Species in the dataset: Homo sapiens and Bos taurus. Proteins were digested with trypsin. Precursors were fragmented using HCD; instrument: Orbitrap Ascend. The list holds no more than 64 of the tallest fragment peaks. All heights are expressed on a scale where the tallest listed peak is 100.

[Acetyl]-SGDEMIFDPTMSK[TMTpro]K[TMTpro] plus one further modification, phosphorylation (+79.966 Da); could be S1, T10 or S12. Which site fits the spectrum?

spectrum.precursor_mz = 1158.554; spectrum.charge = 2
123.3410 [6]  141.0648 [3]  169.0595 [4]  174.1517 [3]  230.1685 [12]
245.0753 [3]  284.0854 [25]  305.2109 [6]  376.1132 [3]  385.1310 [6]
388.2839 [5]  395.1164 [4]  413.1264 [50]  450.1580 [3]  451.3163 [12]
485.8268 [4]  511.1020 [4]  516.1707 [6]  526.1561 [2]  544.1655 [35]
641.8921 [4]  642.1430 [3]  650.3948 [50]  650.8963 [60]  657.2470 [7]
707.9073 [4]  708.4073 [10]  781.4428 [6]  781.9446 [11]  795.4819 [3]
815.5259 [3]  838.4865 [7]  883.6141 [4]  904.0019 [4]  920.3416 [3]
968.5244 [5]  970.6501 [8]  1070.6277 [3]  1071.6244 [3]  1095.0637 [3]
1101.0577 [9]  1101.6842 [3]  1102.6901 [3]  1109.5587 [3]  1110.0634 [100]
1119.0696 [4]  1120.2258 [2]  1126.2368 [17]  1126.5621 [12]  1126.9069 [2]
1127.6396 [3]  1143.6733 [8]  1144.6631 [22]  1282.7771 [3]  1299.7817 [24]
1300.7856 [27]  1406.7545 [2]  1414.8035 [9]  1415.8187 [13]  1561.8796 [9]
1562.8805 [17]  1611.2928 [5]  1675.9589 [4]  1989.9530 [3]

When tested against y6 at 1299.7817, y7 at 1414.8035 and y8 at 1561.8796, the placement at S1 holds and the placement at T10 does not. Looking at y6 at 1299.7817, y7 at 1414.8035 and y8 at 1561.8796, the match is with S1, not with S12. It sits on S1: [Acetyl]-S[Phospho]GDEMIFDPTMSK[TMTpro]K[TMTpro].

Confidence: 99%
Identified fragments: 451.32 y1 | 883.61 y2 | 970.65 y3 | 1101.68 y4 | 1299.78 y6 | 1414.80 y7 | 707.91 y7^2 | 1561.88 y8 | 781.44 y8^2 | 511.10 b4 | 642.14 b5 | 169.06 b2-98 | 284.09 b3-98 | 413.13 b4-98 | 544.17 b5-98 | 657.25 b6-98 | 1109.56 precursor-98^2 | 376.11 int(DEM) | 305.21 cleaved tag | 781.94 y8^2 M+1 | 1102.69 y4 M+1 | 1300.79 y6 M+1 | 1415.82 y7 M+1 | 1562.88 y8 M+1